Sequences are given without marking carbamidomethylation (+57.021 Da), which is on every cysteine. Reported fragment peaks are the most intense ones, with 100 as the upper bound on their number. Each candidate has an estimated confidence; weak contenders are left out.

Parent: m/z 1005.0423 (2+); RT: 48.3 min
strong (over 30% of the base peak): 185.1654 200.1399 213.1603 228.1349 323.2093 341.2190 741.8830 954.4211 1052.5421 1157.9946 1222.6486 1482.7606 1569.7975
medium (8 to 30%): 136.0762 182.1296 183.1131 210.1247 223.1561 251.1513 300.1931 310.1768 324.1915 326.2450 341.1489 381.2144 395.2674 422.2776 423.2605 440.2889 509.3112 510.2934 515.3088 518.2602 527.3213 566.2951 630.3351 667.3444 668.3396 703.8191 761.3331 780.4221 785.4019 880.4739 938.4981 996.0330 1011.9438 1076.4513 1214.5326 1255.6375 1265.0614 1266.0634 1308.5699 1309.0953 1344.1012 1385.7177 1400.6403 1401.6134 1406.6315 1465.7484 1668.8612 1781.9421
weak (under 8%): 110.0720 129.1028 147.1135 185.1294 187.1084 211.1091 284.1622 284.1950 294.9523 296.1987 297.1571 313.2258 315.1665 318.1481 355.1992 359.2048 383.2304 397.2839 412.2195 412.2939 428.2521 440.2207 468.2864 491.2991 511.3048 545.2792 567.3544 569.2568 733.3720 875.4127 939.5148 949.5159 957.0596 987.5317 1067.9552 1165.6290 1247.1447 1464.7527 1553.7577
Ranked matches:
- QVLVSPYGLNGTLTGQAYK	99%
Modified residues: none
Elemental formula: C91H145N23O28
Precursor mass error: +3.5 ppm
Matched intensity: 65%
Bonds covered: 15 of 18
Protein: Mediator of RNA polymerase II transcription subunit 13-like (MED13L, Q71F56)
Precursor neutral mass: 2008.070 Da
What each peak is:
ion	m/z
y1-H2O	129.10
immonium Y	136.08
y1	147.11
int(VL-CO)	185.17
int(VS)	187.11
a2	200.14
b2-H2O	210.12
b2-NH3	211.11
int(VL)	213.16
b2	228.13
int(VSP)	284.16
int(LVS)	300.19
y2	310.18
a3	313.23
int(PYG)	318.15
b3-H2O	323.21
b3-NH3	324.19
b3	341.22
y3	381.21
a4	412.29
b4-H2O	422.28
b4-NH3	423.26
b4	440.29
b5-H2O	509.31
b5-NH3	510.29
y10-NH3++	518.26
b5	527.32
y5	566.30
y6	667.34
y14-NH3++	733.37
y14++	741.88
y7	780.42
y15++	785.40
y9	938.50
precursor-H2O++	996.03
y10	1052.54
y11	1165.63
y12	1222.65
y13	1385.72
y14-H2O	1464.75
y14-NH3	1465.75
y14	1482.76
y15	1569.80
y16	1668.86
y17	1781.94

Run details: The sample is from Homo sapiens. MS/MS fragmentation: HCD.